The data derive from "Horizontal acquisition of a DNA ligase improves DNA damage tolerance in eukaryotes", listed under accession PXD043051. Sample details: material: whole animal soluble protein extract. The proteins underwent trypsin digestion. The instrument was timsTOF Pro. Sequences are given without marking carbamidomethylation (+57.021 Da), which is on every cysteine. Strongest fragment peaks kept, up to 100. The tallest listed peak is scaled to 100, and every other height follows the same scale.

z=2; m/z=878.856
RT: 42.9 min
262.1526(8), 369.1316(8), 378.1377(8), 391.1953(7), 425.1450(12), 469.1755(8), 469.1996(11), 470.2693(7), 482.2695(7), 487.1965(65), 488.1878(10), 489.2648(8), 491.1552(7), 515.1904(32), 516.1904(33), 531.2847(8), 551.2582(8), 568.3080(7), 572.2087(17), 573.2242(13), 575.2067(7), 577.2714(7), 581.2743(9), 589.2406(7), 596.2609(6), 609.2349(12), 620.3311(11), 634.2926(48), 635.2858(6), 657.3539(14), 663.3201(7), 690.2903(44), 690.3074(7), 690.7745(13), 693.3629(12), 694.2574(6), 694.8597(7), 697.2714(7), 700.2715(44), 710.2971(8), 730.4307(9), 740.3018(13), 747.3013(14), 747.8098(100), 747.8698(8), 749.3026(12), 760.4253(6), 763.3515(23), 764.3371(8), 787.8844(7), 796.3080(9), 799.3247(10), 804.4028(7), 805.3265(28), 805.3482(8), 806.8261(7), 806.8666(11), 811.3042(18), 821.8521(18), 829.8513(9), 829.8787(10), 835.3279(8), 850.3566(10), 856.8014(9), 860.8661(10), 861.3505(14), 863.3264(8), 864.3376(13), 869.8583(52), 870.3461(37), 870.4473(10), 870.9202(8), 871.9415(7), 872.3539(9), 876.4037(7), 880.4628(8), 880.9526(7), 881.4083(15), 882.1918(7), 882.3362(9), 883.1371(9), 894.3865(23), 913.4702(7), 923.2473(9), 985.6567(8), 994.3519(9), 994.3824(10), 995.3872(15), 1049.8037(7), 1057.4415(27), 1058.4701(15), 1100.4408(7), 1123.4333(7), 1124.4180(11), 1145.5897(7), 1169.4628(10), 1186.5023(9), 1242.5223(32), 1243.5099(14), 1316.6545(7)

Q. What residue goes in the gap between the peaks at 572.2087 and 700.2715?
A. Here the gap is 128.0628, a match for glutamine (Q) with its residue mass of 128.0586.

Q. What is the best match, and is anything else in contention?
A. FDDHGQYMEGWESR
Match probability: 99%
Close rivals: none found

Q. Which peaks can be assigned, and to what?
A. 747.8098 [y12++], 487.1965 [a4+], 869.8583 [precursor-H2O++], 634.2926 [y5+], 700.2715 [b6+], 690.2903 [y11++], 870.3461 [precursor-NH3++], 1242.5223 [y10+], 515.1904 [b4+], 805.3265 [y13++], 1057.4415 [y8+], 763.3515 [y6+], 894.3865 [y7+], 572.2087 [b5+], 425.1450 [int DDHG], 994.3824 [b8+], 796.3080 [y13-H2O++], 863.3264 [b7+], 262.1526 [y2+], 577.2714 [y4+], 391.1953 [y3+], 1123.4333 [b9+]

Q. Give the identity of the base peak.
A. m/z 747.8098 is due to y12++, that is, the last 12 residues (DHGQYMEGWESR), charge 2+.

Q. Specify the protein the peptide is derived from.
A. Allantoate amidinohydrolase (EDS130_LOCUS30420, A0A813XWX9, Adineta ricciae), residues 58 to 71; it is shared, with other genes numbering 12.

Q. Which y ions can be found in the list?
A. y2, y3, y4, y5, y6, y7, y8, y10, y11, y12 and y13.